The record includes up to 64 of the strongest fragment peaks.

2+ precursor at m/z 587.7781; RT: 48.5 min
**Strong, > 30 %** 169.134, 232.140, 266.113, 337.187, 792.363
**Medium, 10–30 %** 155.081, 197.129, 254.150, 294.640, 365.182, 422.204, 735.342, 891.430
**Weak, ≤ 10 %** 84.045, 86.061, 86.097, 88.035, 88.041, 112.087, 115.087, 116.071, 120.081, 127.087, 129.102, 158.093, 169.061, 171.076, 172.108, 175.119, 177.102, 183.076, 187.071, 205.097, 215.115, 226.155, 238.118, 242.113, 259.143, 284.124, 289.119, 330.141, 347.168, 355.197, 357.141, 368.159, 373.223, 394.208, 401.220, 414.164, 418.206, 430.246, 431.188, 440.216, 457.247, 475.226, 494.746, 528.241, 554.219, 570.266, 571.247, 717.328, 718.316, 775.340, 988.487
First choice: EGPVGFP[Oxidation]GADGR (90%)
Modified residues: oxidation on P7 | Chemical formula: C50H75N15O18 | Explained intensity: 80% | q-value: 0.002 | Order taken from the database: E1-G2
What each peak is:
- 792.36: y8
- 232.14: y2
- 169.13: int PV-CO
- 266.11: b3-H2O
- 422.20: b5-H2O
- 365.18: b4-H2O
- 735.34: y7
- 254.15: int GPV
- 891.43: y9
- 197.13: int PV
- 294.64: y6++
- 155.08: int GP
- 357.14: int P[Oxidation]GAD
- 571.25: y6-NH3
- 284.12: b3
- 475.23: y5
- 187.07: b2
- 175.12: y1
- 120.08: immonium F
- 127.09: int GP-CO
- 347.17: y3
- 177.10: int GF-CO
- 401.22: int PVGF
- 570.27: y6-H2O
- 242.11: int P[Oxidation]GA
- 169.06: b2-H2O
- 494.75: y10++
- 84.05: immonium E-H2O
- 112.09: immonium R-NH3
- 158.09: y1-NH3
- 205.10: int GF
- 440.22: b5
- 418.21: y4
- 988.49: y10
- 775.34: y8-NH3
- 330.14: y3-NH3
- 171.08: int P[Oxidation]G
- 414.16: int P[Oxidation]GADG
- 717.33: y7-H2O
- 215.12: y2-NH3
- 718.32: y7-NH3

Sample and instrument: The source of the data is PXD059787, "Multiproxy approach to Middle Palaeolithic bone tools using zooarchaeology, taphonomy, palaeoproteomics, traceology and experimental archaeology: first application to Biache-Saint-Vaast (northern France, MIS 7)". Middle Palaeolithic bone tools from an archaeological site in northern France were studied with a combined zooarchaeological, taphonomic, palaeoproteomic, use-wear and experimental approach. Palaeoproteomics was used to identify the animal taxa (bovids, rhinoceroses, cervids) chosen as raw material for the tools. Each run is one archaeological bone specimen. Peptides were generated by digestion with trypsin. Fragmentation: HCD.